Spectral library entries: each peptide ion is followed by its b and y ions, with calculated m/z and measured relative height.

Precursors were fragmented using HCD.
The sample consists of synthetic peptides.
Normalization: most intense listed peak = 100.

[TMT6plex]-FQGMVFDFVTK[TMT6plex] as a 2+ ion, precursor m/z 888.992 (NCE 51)
376.28 <26> = y1
377.24 <84> = b1
505.30 <75> = b2
562.32 <100> = b3
576.39 <4> = y3
693.36 <38> = b4
723.46 <3> = y4
792.43 <8> = b5
939.50 <2> = b6
1054.52 <7> = b7

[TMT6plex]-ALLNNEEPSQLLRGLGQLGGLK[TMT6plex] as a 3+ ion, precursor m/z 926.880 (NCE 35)
301.21 <42> = b1
302.21 <2> = y4²⁺
376.28 <36> = y1
414.29 <50> = b2
489.36 <7> = y2
527.38 <33> = b3
546.38 <11> = y3
603.40 <28> = y4
614.39 <5> = y10²⁺
641.42 <21> = b4
670.93 <3> = y11²⁺
716.49 <14> = y5
727.47 <5> = y12²⁺
755.46 <15> = b5
791.50 <6> = y13²⁺
835.02 <3> = y14²⁺
844.55 <4> = y6
854.48 <14> = b13²⁺
883.55 <100> = y15²⁺
884.50 <28> = b6
901.57 <23> = y7
939.54 <5> = b15²⁺
948.07 <29> = y16²⁺
1012.59 <15> = y17²⁺
1013.55 <65> = b7
1032.08 <9> = b17²⁺
1069.61 <21> = y18²⁺
1071.67 <24> = y9
1088.62 <6> = b18²⁺
1117.13 <6> = b19²⁺
1126.63 <46> = y19²⁺
1145.64 <6> = b20²⁺
1183.17 <38> = y20²⁺
1197.63 <3> = b9
1202.18 <10> = b21²⁺
1239.72 <32> = y21²⁺
1325.69 <7> = b10
1438.77 <4> = b11
1453.94 <2> = y12
1551.86 <3> = b12
1766.08 <7> = y15

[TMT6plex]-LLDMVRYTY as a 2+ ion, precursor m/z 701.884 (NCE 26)
182.08 <5> = y1
283.13 <8> = y2
343.25 <24> = b1
456.34 <10> = b2
479.29 <33> = b6²⁺
560.82 <8> = b7²⁺
571.37 <100> = b3
611.35 <20> = b8²⁺
801.47 <12> = b5
832.40 <89> = y6
947.43 <17> = y7
1060.51 <32> = y8

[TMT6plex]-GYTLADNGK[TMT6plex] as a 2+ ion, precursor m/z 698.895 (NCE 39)
287.19 <37> = b1
376.28 <29> = y1
433.30 <36> = y2
450.26 <44> = b2
547.34 <100> = y3
551.30 <59> = b3
662.37 <41> = y4
664.39 <41> = b4
733.40 <39> = y5
735.42 <30> = b5
846.49 <23> = y6
850.45 <73> = b6
947.54 <23> = y7
964.49 <11> = b7
1021.52 <7> = b8
1110.60 <5> = y8

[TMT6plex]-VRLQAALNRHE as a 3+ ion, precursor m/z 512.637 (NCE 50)
148.06 <35> = y1
243.17 <34> = b2²⁺
285.12 <100> = y2
299.72 <8> = b3²⁺
329.24 <60> = b1
363.74 <31> = b4²⁺
370.20 <5> = y6²⁺
399.26 <34> = b5²⁺
434.78 <65> = b6²⁺
441.22 <9> = y3
485.34 <17> = b2
491.32 <20> = b7²⁺
548.35 <37> = b8²⁺
555.26 <23> = y4
598.42 <63> = b3
668.35 <18> = y5
726.48 <6> = b4
739.38 <17> = y6
797.52 <11> = b5
810.42 <15> = y7
868.56 <22> = b6
1095.68 <8> = b8

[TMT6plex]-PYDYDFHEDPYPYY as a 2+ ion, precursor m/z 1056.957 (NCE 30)
345.14 <16> = y2
442.20 <58> = y3
490.29 <3> = b2
584.27 <15> = b7²⁺
605.31 <20> = b3
648.79 <17> = b8²⁺
702.31 <6> = y5
706.30 <100> = b9²⁺
754.83 <21> = b10²⁺
768.38 <3> = b4
817.34 <1> = y6
836.36 <16> = b11²⁺
883.40 <24> = b5
884.89 <2> = b12²⁺
966.42 <3> = b13²⁺
1030.47 <14> = b6
1167.53 <5> = b7
1296.57 <3> = b8
1411.60 <6> = b9

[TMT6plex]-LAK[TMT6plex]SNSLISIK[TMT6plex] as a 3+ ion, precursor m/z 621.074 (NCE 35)
343.25 <20> = b1
376.28 <53> = y1
386.28 <14> = b3²⁺
414.29 <9> = b2
429.79 <9> = b4²⁺
486.82 <31> = b5²⁺
489.36 <21> = y2
530.33 <74> = b6²⁺
576.39 <82> = y3
586.87 <100> = b7²⁺
643.42 <62> = b8²⁺
686.93 <33> = b9²⁺
689.48 <39> = y4
724.47 <7> = y9²⁺
743.47 <6> = b10²⁺
759.98 <21> = y10²⁺
771.55 <2> = b3
802.56 <8> = y5
889.59 <6> = y6
972.62 <1> = b5
1003.63 <2> = y7
1059.66 <2> = b6
1090.67 <4> = y8
1172.74 <2> = b7
1285.82 <2> = b8

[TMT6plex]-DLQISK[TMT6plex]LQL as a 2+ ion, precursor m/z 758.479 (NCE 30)
260.16 <2> = y2
345.20 <49> = b1
458.28 <24> = b2
572.36 <49> = b6²⁺
586.34 <34> = b3
628.90 <69> = b7²⁺
692.93 <100> = b8²⁺
699.42 <21> = b4
730.50 <7> = y4
786.46 <7> = b5
817.53 <22> = y5
930.62 <11> = y6
1058.68 <9> = y7
1143.71 <1> = b6
1171.76 <8> = y8
1256.80 <1> = b7

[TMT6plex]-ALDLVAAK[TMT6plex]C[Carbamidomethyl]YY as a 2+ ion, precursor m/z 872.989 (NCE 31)
301.21 <33> = b1
414.29 <19> = b2
505.18 <2> = y3
529.32 <100> = b3
620.91 <28> = b8²⁺
642.40 <38> = b4
700.92 <25> = b9²⁺
741.47 <39> = b5
782.45 <22> = b10²⁺
812.51 <24> = b6
862.43 <18> = y4
883.55 <14> = b7
933.47 <18> = y5
1004.51 <31> = y6
1103.58 <14> = y7
1216.66 <27> = y8
1240.80 <1> = b8
1331.69 <12> = y9
1444.77 <9> = y10

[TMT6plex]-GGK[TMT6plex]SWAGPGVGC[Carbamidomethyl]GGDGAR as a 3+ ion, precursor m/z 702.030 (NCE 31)
175.12 <26> = y1
246.16 <1> = y2
287.19 <2> = b1
303.18 <100> = y3
344.21 <1> = b2
351.24 <4> = b3²⁺
394.76 <8> = b4²⁺
418.20 <2> = y4
475.23 <2> = y5
487.79 <27> = b5²⁺
501.72 <12> = y11²⁺
523.31 <54> = b6²⁺
530.24 <5> = y12²⁺
532.25 <6> = y6
551.82 <43> = b7²⁺
600.35 <2> = b8²⁺
628.86 <23> = b9²⁺
678.40 <38> = b10²⁺
692.28 <3> = y7
706.91 <10> = b11²⁺
749.30 <26> = y8
786.92 <9> = b12²⁺
788.50 <2> = b4
815.43 <5> = b13²⁺
848.37 <5> = y9
901.46 <89> = b15²⁺
905.39 <7> = y10
909.45 <4> = y17²⁺
929.97 <9> = b16²⁺
965.49 <17> = b17²⁺
1002.44 <20> = y11
1045.62 <10> = b6
1059.46 <29> = y12
1102.64 <8> = b7
1130.50 <14> = y13
1316.58 <3> = y14
1403.61 <2> = y15

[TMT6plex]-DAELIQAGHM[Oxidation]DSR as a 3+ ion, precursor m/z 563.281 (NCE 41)
175.12 <8> = y1
262.15 <45> = y2
331.14 <2> = y5²⁺
345.20 <8> = b1
359.65 <1> = y6²⁺
377.18 <6> = y3
416.23 <14> = b2
524.21 <3> = y4
545.28 <100> = b3
658.36 <70> = b4
661.27 <1> = y5
718.29 <3> = y6
771.45 <18> = b5
789.33 <3> = y7
899.50 <5> = b6
917.39 <1> = y8
970.54 <2> = b7
1027.56 <2> = b8

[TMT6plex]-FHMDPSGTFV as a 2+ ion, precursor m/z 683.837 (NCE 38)
118.09 <2> = y1
265.15 <18> = y2
377.24 <17> = b1
429.21 <8> = b5²⁺
472.73 <9> = b6²⁺
501.24 <10> = b7²⁺
514.30 <32> = b2
551.76 <4> = b8²⁺
607.31 <2> = y6
645.34 <15> = b3
760.36 <100> = b4
944.45 <2> = b6
1001.47 <3> = b7
1102.52 <2> = b8